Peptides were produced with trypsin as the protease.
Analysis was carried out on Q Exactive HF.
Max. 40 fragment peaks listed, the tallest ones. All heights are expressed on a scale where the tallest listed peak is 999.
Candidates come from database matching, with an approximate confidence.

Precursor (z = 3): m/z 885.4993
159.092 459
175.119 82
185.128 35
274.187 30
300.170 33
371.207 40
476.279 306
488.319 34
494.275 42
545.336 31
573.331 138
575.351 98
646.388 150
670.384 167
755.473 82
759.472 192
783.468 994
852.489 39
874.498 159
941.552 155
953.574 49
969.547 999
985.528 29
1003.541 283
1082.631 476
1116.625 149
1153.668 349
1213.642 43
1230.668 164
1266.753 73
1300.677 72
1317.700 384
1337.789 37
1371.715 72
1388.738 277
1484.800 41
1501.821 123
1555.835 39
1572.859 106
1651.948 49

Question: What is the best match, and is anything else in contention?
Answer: (+304.21)-GNPPLWLALASNLEDIASTLVR [99%]

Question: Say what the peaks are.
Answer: Imm-W 159.092 | y1 175.119 | internal-LA 185.128 | y2 274.187 | internal-LW 300.170 | internal-WLA 371.207 | b2 476.279 | y4 488.319 | internal-PPLW 494.275 | a3 545.336 | b3 573.331 | y5 575.351 | y6 646.388 | b4 670.384 | a5 755.473 | y7 759.472 | b5 783.468 | y8 874.498 | a6 941.552 | b6 969.547 | y9-H2O 985.528 | y9 1003.541 | b7 1082.631 | y10 1116.625 | b8 1153.668 | y11-NH3 1213.642 | y11 1230.668 | b9 1266.753 | y12-NH3 1300.677 | y12 1317.700 | b10 1337.789 | y13-NH3 1371.715 | y13 1388.738 | y14-NH3 1484.800 | y14 1501.821 | y15-NH3 1555.835 | y15 1572.859 | b13 1651.948

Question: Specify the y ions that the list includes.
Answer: y1, y2, y4, y5, y6, y7, y8, y9, y10, y11, y12, y13, y14 and y15.